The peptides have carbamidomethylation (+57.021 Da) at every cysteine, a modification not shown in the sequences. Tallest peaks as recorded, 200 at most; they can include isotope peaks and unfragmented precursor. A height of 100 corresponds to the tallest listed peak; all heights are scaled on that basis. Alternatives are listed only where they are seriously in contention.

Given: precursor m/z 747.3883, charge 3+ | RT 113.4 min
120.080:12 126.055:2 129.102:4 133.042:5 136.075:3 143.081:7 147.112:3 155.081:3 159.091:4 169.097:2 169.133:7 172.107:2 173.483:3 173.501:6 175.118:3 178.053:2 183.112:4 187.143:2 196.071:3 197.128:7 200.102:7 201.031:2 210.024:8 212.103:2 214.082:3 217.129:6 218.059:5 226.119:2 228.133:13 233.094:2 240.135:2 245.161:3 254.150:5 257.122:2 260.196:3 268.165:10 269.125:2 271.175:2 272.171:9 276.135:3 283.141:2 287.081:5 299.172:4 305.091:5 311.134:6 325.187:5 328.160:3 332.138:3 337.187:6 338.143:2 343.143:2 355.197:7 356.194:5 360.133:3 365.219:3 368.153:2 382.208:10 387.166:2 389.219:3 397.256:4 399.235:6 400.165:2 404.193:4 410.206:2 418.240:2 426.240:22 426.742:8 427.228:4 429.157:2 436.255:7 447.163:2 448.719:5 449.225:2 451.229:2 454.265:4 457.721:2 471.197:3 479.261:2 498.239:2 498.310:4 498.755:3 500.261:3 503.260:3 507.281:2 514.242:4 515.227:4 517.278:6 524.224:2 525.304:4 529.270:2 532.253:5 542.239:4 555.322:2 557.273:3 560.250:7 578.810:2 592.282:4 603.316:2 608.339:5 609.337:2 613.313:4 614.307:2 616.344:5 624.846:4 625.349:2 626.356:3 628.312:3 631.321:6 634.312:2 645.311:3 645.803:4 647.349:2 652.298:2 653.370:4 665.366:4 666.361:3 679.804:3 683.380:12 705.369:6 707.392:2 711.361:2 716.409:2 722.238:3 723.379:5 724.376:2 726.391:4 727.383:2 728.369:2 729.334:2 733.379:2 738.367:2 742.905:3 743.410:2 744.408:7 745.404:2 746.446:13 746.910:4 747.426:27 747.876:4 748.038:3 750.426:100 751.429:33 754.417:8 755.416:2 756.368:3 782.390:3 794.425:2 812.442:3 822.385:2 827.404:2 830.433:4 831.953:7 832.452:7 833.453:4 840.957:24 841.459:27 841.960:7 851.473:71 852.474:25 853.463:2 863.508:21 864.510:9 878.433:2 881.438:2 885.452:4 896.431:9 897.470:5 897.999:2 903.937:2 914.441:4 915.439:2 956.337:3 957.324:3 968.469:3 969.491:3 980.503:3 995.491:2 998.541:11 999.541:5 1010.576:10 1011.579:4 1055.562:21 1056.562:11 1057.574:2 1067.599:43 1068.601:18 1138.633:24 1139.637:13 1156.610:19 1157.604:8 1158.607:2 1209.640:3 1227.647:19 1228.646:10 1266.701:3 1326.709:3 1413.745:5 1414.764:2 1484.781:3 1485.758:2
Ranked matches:
  AAGCSIPVASVATGFPAGQTHLK (prob. 0.99)
Mods: only the fixed ones; Elemental formula: C98H158N28O30S; Mass error: +0.5 ppm; Explained intensity: 40%; Bond coverage: 20 of 22; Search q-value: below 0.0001; Protein: Deoxyribose-phosphate aldolase (Dera, Q91YP3); Protein positions: 115-137; Protein's organism: Mus musculus; Measured neutral mass: 2239.143 Da; Stretches of unproven order: P7-V8
Assignments: 120.080 [imm F], 129.102 [y1-H2O+], 133.042 [imm C(cam)], 143.081 [b2+], 147.112 [y1+], 172.107 [a3+], 200.102 [b3+], 226.119 [int PAG], 257.122 [int AGQ], 260.196 [y2+], 268.165 [int PVA], 287.081 [int GCS-H2O], 305.091 [int GCS], 332.138 [a4+], 355.197 [int PVAS], 360.133 [b4+], 397.256 [y3+], 426.240 [y8++], 426.742 [y8++ M+1], 429.157 [b5-H2O+], 447.163 [b5+], 454.265 [int PVASV], 498.310 [y4+], 525.304 [int PVASVA], 532.253 [a6+], 542.239 [b6-H2O+], 560.250 [b6+], 578.810 [y11++], 592.282 [int PAGQTH], 626.356 [y5+], 665.366 [y6-H2O+], 666.361 [y6-NH3+], 683.380 [y6+], 738.367 [b8-H2O+], 754.417 [y7+], 755.416 [y7+ M+1], 756.368 [b8+], 827.404 [b9+], 831.953 [y17-H2O++], 832.452 [y17-H2O++ M+1], 840.957 [y17++], 841.459 [y17++ M+1], 841.960 [y17++ M+2], 851.473 [y8+], 852.474 [y8+ M+1], 896.431 [b10-H2O+], 914.441 [b10+], 915.439 [b10+ M+1], 995.491 [b11-H2O+], 998.541 [y9+], 999.541 [y9+ M+1], 1055.562 [y10+], 1056.562 [y10+ M+1], 1057.574 [y10+ M+2], 1156.610 [y11+], 1157.604 [y11+ M+1], 1158.607 [y11+ M+2], 1209.640 [y12-H2O+], 1227.647 [y12+], 1228.646 [y12+ M+1], 1326.709 [y13+], 1413.745 [y14+], 1484.781 [y15+]

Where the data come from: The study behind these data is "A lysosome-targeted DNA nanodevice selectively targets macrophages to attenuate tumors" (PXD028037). In terms of species, the sample is from Mus musculus. The study asks why tumor-associated macrophages cross-present antigens poorly, linking this to hyperactive lysosomal cysteine protease activity, and tests a lysosome-targeted DNA nanodevice (E64-DNA) that inhibits these proteases in mouse tumor models. Proteomics compared whole-cell lysates of M1 and M2 bone marrow-derived macrophages and sorted M1-like and M2-like tumor-associated macrophages. Peptides were produced with trypsin as the protease. Tandem mass spectra were obtained on Orbitrap Fusion Lumos by means of HCD fragmentation.